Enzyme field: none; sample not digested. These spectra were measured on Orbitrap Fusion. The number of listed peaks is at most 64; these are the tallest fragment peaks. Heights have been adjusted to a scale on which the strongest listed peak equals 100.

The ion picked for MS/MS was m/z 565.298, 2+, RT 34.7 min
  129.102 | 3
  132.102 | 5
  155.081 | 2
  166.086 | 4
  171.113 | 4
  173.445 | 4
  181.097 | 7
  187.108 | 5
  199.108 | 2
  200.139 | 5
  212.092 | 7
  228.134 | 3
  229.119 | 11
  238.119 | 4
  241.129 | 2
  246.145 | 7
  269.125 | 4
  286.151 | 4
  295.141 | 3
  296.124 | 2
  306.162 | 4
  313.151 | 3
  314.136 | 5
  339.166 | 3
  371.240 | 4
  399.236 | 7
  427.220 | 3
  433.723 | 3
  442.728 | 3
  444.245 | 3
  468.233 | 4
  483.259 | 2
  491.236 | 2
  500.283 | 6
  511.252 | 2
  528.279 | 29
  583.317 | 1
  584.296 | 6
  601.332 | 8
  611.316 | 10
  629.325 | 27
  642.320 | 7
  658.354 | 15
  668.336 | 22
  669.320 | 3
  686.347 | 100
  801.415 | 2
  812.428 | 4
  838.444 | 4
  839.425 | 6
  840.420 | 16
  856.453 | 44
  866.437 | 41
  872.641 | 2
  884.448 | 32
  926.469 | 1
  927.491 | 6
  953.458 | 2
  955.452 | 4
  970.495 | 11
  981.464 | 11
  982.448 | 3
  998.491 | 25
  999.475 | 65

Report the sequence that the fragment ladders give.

From precursor m/z 565.298 and charge 2+, the neutral mass comes to 1128.581 Da.

y series, read from the C-terminus, starting from water plus a proton (19.018):
y1 132.102: +113.084 = L/I
y2 246.145: +114.043 = N
y4 444.245: +198.100 = a gap that may be P + T (this step gives no order)
Remainder from the last y ion to MH+: 685.34 = a gap, not read here

b ladder, starting at 1.007 for a proton, read from the N-terminus:
b2 286.151: +285.144 = a gap that may be E + R, or V + W (this step gives no order)
b3 399.236: +113.085 = L/I
b4 528.279: +129.043 = E
b5 629.325: +101.046 = T
b6 686.347: +57.022 = G
b8 884.448: +198.101 = a gap that may be P + T (this step gives no order)
b9 998.491: +114.043 = N
End of the b ladder to MH+ - H2O: 113.09 = L/I

Reading, N- to C-terminus: (285.144 Da)LETG(198.101 Da)NL (unresolved stretches are given as masses). Read L as L or I.

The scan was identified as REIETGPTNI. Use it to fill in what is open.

Gap 285.144 -> RE (285.144)
Gap 198.101 -> PT (198.100)
Peptide mass: 1128.578 Da (calculated).

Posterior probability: 0.99
Matched peaks: 132.10 = y1, 155.08 = GP internal, 171.11 = PT-CO internal, 181.10 = PT-H2O internal, 199.11 = PT internal, 228.13 = y2-H2O, 229.12 = y2-NH3, 246.15 = y2, 269.13 = b2-NH3, 286.15 = b2, 295.14 = PTN-H2O internal, 306.16 = b5-H2O 2+, 313.15 = PTN internal, 371.24 = a3, 399.24 = b3, 427.22 = y4-NH3, 433.72 = b8-H2O 2+, 442.73 = b8 2+, 444.25 = y4, 483.26 = y5-H2O, 491.24 = b9-NH3 2+, 500.28 = a4, 511.25 = b4-NH3, 528.28 = b4, 601.33 = a5, 611.32 = b5-H2O, 629.33 = b5, 658.35 = a6, 668.34 = b6-H2O, 669.32 = b6-NH3, 686.35 = b6, 856.45 = a8, 866.44 = b8-H2O, 884.45 = b8, 970.50 = a9, 981.46 = b9-NH3, 998.49 = b9